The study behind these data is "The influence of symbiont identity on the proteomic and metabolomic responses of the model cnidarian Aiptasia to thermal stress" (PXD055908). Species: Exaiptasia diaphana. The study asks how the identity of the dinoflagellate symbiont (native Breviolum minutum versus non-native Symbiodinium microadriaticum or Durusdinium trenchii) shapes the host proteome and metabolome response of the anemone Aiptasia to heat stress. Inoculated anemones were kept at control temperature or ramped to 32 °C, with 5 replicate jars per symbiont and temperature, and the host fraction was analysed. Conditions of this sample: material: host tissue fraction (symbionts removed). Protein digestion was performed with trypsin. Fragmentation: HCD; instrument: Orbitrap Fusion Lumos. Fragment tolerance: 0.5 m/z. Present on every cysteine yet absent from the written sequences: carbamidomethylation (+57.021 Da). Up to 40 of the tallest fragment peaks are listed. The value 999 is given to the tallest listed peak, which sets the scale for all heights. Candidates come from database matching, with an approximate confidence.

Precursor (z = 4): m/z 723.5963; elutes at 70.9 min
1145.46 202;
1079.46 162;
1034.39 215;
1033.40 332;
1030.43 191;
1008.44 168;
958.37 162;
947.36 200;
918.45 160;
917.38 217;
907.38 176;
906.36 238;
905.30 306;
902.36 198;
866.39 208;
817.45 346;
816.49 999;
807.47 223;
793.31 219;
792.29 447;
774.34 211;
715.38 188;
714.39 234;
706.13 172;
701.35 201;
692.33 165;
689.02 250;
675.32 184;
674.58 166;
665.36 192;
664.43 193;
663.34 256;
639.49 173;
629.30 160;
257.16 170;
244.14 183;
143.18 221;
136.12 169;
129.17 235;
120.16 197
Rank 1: ASEELHKDFEAATSDVQGALEDTQTAK [90%]
Mods: none
Formula: C121H191N33O49
Precursor error: +3.2 ppm
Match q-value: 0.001
From protein: Uncharacterized protein (A0A913Y885)
Species: Exaiptasia diaphana
Order not fixed by the main ion series: A1-A11, A12-D15, D22-K27
Fragment assignments:
ion	m/z
y6	663.34
y7	792.29
y8	905.30
y10	1033.40
b11^2	629.30
b15^2	816.49
b16^2	866.39
b18^3	639.49
y7-18	774.34
b15-18^2	807.47
b18^2 or y9-18	958.37
F immonium	120.16
y7 M+1	793.31
y10 M+1	1034.39